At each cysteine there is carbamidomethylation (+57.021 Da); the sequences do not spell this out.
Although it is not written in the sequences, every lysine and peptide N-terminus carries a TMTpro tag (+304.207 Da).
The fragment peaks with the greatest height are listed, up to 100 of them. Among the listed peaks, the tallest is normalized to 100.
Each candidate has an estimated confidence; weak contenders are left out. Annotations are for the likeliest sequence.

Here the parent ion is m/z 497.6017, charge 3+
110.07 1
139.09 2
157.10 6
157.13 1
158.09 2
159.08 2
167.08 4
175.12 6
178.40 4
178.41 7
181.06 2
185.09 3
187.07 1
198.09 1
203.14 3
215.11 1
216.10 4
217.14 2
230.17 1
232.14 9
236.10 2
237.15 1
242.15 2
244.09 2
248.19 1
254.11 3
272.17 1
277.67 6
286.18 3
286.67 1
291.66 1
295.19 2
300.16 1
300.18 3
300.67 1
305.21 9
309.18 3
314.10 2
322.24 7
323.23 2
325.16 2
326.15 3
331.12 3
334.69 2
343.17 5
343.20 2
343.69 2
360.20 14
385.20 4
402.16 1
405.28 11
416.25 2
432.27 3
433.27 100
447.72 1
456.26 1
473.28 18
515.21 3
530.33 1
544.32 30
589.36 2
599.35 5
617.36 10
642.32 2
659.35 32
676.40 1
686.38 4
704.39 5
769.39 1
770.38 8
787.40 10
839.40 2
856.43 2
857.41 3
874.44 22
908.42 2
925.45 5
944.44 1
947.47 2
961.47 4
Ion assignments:
ion	m/z
int PS-CO	157.10
y1-NH3	158.09
int DA-CO	159.08
int PS-H2O	167.08
y1	175.12
int PS	185.09
int DA	187.07
int SQ-H2O	198.09
y2-NH3	215.11
int SQ	216.10
y2	232.14
y4 2+	237.15
int LQ	242.15
int QD	244.09
int DAL	300.16
intact tag	305.21
int SQD	331.12
y3-NH3	343.17
y3	360.20
y7-H2O 2+	385.20
int SQDA	402.16
a1	405.28
b1	433.27
y4-NH3	456.26
y4	473.28
int PSSQD	515.21
b2	530.33
y5	544.32
a3	589.36
b3-H2O	599.35
b3	617.36
y6-NH3	642.32
y6	659.35
a4	676.40
b4-H2O	686.38
b4	704.39
y7-H2O	769.39
y7-NH3	770.38
y7	787.40
y8-H2O	856.43
y8-NH3	857.41
y8	874.44
y9-NH3	944.44
b6	947.47
y9	961.47
Best hit: QPSSQDALQGR
Confidence: 0.99
Error: +1.5 ppm
Explained intensity: 80%
Backbone bonds with an ion: 10 of 10
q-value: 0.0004
Protein match: Inactive tyrosine-protein kinase 7 (PTK7, Q13308)
Location: 37-47
Organism: Homo sapiens

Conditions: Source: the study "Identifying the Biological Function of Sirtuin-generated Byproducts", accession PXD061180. The sample was obtained from Homo sapiens. The sample: strain: HCT116; material: cell lysate; extract: soluble fraction after 48-58 °C heat gradient; multiplexed treatments: water control, O-acetyl-ADP-ribose, ADP-ribose, nicotinamide, NAD, AMP (1 mM each). The enzyme used for digestion was trypsin. For these measurements the instrument was Orbitrap Fusion Lumos and fragmentation was done by HCD.